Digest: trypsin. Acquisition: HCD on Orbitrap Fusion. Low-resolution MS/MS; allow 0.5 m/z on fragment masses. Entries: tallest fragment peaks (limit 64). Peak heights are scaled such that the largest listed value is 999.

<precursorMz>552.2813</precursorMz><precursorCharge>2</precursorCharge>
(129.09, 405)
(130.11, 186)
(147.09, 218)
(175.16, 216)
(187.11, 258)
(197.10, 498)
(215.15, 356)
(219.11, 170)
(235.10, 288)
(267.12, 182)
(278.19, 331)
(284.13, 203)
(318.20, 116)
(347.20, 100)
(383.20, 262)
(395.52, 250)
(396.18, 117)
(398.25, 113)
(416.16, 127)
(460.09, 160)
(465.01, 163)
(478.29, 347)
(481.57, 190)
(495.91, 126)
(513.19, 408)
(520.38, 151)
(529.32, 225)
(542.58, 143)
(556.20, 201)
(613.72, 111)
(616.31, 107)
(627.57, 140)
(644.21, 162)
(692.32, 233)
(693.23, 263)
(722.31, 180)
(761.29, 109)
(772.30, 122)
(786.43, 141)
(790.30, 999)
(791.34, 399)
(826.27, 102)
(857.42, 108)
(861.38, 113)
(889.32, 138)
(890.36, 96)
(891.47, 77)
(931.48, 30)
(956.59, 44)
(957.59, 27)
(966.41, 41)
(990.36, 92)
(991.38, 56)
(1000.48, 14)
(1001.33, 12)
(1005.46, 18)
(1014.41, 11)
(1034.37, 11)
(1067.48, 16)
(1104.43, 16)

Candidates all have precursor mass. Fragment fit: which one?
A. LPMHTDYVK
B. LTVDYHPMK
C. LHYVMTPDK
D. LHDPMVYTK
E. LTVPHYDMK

Chosen: E (LTVPHYDMK). Matches among the b and y ions: 4 for A, 10 for B, 7 for C, 6 for D and 13 for E.

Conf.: 98%
Matched peaks:
- 129.09: y1-H2O
- 147.09: y1
- 187.11: a2
- 197.10: b2-H2O
- 215.15: b2
- 278.19: y2
- 347.20: y5++ or b6-H2O++
- 383.20: a4
- 495.91: y8++
- 556.20: y4
- 693.23: y5
- 772.30: y6-H2O
- 790.30: y6
- 791.34: y6 13C
- 826.27: b7
- 889.32: y7
- 890.36: y7 13C
- 990.36: y8
- 991.38: y8 13C